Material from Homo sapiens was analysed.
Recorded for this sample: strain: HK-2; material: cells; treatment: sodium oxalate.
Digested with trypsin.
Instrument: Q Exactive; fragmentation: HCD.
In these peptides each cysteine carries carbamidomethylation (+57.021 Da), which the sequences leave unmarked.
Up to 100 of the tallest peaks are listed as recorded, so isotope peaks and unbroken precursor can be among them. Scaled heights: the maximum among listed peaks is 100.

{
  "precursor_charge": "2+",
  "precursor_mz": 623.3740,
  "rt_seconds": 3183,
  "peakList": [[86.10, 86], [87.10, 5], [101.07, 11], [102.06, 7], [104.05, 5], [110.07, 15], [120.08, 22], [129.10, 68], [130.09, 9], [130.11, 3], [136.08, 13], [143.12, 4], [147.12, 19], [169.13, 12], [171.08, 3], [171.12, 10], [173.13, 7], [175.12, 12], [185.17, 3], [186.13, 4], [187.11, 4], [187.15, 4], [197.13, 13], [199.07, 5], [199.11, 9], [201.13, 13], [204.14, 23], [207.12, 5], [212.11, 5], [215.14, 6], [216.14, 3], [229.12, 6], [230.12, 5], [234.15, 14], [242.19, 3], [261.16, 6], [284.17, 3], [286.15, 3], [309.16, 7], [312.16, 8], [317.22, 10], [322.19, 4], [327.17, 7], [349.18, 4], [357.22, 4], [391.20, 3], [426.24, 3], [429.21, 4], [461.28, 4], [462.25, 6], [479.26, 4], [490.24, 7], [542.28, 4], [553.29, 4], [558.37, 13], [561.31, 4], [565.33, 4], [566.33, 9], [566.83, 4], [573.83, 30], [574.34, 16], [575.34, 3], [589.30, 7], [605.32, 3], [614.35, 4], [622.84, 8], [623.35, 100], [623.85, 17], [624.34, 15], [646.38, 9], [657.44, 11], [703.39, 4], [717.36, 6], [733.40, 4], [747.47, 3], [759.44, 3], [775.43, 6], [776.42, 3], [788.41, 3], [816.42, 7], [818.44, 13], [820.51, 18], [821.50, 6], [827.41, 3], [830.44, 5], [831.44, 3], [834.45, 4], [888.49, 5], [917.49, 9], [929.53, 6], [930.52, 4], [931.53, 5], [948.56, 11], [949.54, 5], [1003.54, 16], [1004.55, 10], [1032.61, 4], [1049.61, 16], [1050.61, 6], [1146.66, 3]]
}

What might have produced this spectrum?
VPTQYVGAIIGK (confidence 0.99)

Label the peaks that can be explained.
86.10 = immonium L/I, 87.10 = immonium L/I 13C, 101.07 = immonium Q, 129.10 = y1-H2O, 130.09 = y1-NH3, 130.11 = y1-H2O 13C, 136.08 = immonium Y, 147.12 = y1, 169.13 = a2, 186.13 = y2-H2O, 187.11 = y2-NH3, 197.13 = b2, 204.14 = y2, 309.16 = int PTQ-H2O, 317.22 = y3, 327.17 = int PTQ, 391.20 = int QYV, 426.24 = b4, 490.24 = int PTQY, 558.37 = y6, 561.31 = a5, 565.33 = y11-NH3^2, 573.83 = y11^2, 589.30 = b5, 657.44 = y7, 816.42 = b8, 820.51 = y8, 929.53 = b9, 930.52 = b9 13C, 931.53 = y9-NH3, 948.56 = y9, 1049.61 = y10, 1050.61 = y10 13C, 1146.66 = y11

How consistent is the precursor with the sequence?
Calculated m/z 623.3637 implies an error of +16.5 ppm.

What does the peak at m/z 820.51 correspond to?
The peak at m/z 820.51 comes from y8, that is, the last 8 residues (YVGAIIGK), charge 1+.

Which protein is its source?
Insulin-like growth factor 2 mRNA-binding protein 1 (IGF2BP1, Q9NZI8), residues 202 to 213.